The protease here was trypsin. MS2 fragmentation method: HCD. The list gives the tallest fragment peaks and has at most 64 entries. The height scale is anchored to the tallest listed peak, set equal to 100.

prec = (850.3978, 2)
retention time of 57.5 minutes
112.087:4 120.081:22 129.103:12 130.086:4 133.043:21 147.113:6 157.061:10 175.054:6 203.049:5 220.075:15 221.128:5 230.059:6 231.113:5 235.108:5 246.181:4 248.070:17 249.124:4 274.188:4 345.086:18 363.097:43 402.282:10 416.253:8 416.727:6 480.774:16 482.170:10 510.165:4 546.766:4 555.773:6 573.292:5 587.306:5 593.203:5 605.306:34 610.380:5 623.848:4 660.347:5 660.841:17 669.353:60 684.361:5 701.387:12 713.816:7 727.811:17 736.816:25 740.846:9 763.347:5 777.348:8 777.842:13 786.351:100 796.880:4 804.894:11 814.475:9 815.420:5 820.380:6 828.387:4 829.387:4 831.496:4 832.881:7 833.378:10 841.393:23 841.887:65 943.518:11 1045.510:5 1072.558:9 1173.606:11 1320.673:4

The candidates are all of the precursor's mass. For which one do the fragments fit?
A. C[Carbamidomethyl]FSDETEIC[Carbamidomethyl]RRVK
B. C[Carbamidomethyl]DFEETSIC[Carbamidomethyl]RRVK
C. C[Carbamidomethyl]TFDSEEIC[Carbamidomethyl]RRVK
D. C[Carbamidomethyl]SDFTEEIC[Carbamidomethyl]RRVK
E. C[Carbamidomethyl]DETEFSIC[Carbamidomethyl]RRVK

Answer: D, C[Carbamidomethyl]SDFTEEIC[Carbamidomethyl]RRVK.

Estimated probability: 0.99
Marked peaks: 112.09 -> imm. R-17; 120.08 -> imm. F; 129.10 -> y1-18; 130.09 -> y1-17; 133.04 -> a1; 147.11 -> y1; 220.08 -> a2; 221.13 -> internal FT-28; 230.06 -> b2-18; 231.11 -> internal FT-18; 246.18 -> y2; 248.07 -> b2; 249.12 -> internal FT; 345.09 -> b3-18; 363.10 -> b3; 402.28 -> y3; 416.25 -> y6^2; 480.77 -> y7^2; 482.17 -> a4; 510.17 -> b4; 587.31 -> y9-17^2; 593.20 -> b5-18; 660.35 -> y10-18^2; 660.84 -> y10-17^2; 669.35 -> y10^2; 701.39 -> y5-17; 727.81 -> b11^2; 777.35 -> b12^2; 814.48 -> y6-17; 831.50 -> y6; 841.39 -> precursor-18^2; 841.89 -> precursor-17^2; 943.52 -> y7-17; 1072.56 -> y8-17; 1173.61 -> y9-17; 1320.67 -> y10-17